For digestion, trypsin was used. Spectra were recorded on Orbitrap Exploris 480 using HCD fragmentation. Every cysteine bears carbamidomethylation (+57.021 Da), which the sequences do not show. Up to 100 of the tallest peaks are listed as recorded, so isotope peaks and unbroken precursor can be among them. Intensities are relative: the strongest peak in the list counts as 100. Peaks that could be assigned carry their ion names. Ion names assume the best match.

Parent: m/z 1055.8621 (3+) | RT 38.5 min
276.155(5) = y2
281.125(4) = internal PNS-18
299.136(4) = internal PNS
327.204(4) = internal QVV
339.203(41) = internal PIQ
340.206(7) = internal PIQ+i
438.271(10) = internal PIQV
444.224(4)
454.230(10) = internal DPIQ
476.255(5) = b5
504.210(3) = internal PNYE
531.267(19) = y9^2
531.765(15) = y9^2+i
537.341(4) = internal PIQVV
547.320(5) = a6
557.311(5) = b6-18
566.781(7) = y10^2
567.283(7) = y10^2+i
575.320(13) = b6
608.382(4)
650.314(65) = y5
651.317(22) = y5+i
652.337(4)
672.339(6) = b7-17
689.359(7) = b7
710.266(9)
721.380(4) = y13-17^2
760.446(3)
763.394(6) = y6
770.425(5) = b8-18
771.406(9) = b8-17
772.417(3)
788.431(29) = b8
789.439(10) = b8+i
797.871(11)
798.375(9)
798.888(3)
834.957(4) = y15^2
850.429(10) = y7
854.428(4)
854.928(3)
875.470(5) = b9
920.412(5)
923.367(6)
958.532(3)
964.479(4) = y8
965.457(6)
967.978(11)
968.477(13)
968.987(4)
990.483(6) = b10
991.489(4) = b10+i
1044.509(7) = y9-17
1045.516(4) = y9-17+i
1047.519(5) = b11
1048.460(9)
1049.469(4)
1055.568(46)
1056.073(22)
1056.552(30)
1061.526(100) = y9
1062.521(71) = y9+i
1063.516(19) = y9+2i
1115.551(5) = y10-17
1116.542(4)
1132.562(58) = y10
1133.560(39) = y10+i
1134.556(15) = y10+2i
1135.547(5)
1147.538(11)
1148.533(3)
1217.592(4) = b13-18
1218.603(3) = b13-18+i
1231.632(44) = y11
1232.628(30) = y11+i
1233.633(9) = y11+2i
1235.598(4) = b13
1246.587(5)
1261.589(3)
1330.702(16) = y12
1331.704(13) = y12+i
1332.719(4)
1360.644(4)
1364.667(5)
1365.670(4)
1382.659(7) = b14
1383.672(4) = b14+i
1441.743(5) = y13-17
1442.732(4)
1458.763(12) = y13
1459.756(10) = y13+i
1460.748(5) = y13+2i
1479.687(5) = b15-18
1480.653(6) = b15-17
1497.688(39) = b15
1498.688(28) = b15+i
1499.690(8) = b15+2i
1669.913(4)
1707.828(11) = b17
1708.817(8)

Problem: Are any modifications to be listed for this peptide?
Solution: No, there is none to report.

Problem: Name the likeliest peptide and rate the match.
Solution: AGISFVNVSDGSTFDPIQVVAPNSLPNYEK
P(correct): 99%

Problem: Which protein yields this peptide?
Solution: Asparagine--tRNA ligase (asnS, Q1DA04), residues 34 to 63.

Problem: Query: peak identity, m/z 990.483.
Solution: m/z 990.483 is b10: the first 10 residues (AGISFVNVSD), charge 1+.

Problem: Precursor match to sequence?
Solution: A theoretical m/z of 1055.8628 puts the error at -0.7 ppm.

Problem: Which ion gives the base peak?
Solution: m/z 1061.526 is identified as y9, representing the last 9 residues (PNSLPNYEK), charge 1+.